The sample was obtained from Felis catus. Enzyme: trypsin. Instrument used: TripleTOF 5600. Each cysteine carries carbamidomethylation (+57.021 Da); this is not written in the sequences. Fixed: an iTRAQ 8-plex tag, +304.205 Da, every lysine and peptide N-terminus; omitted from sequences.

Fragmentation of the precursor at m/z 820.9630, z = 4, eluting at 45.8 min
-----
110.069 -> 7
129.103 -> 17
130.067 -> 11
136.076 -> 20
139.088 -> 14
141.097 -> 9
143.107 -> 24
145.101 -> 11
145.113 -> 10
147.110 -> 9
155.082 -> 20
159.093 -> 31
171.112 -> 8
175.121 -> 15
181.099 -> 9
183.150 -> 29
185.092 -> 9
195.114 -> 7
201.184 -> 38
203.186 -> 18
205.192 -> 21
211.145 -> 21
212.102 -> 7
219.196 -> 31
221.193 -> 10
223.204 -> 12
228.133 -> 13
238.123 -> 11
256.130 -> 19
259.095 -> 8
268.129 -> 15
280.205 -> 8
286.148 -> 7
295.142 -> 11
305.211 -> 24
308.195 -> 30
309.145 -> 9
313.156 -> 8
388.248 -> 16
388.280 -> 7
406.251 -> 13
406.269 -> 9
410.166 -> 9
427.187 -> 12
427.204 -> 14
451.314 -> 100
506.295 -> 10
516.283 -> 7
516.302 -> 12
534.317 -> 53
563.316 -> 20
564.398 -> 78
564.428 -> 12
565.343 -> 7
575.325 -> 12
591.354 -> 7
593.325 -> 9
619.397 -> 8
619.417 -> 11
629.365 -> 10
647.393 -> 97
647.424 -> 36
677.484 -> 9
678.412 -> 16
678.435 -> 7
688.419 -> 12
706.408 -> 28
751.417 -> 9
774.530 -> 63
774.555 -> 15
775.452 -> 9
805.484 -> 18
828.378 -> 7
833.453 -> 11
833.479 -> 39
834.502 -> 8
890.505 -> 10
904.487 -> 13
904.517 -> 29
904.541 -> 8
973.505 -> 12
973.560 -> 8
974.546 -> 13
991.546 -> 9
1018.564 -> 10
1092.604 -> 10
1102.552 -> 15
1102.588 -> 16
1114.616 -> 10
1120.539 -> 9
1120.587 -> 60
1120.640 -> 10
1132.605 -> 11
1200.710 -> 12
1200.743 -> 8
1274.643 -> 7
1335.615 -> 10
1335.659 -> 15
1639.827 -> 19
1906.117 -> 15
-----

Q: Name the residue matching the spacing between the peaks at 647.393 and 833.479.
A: Observed 186.086, residue mass 186.079, matched to tryptophan (W).

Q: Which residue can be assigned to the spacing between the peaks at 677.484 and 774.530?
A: Measured gap 97.046 versus residue mass 97.053: a match to proline (P).

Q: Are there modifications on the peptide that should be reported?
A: Nope.

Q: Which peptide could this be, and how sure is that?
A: TQLWASEPGTPPLPTSLPSQNPILK (near certain, 99%)

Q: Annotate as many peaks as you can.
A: W immonium (159.093); cleaved tag (305.211); int PPL (308.195); b1 (406.251); int PSQN (427.187); y1 (451.314); int PPLPT (506.295); b2-H2O (516.302); b2 (534.317); int PGTPPL (563.316); y2 (564.398); int PPLPTS (593.325); a3 (619.417); b3 (647.393); y3 (677.484); y4 (774.530); a4 (805.484); b4 (833.479); b5 (904.517); b6-H2O (973.560); b6 (991.546); b7-H2O (1102.588); b7 (1120.587); y8 (1200.710); b9 (1274.643); y15 (1906.117)

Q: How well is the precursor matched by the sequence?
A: From the calculated m/z, 820.9655, an error of -3.0 ppm follows.

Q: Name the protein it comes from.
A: Arsenite-resistance protein 2 (SRRT, A0ABI7W8R1), residues 534 to 558.

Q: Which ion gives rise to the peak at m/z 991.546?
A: The annotation at m/z 991.546 is b6, which stands for the first 6 residues (TQLWAS), charge 1+.

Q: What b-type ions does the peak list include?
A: b1, b2, b3, b4, b5, b6, b7 and b9.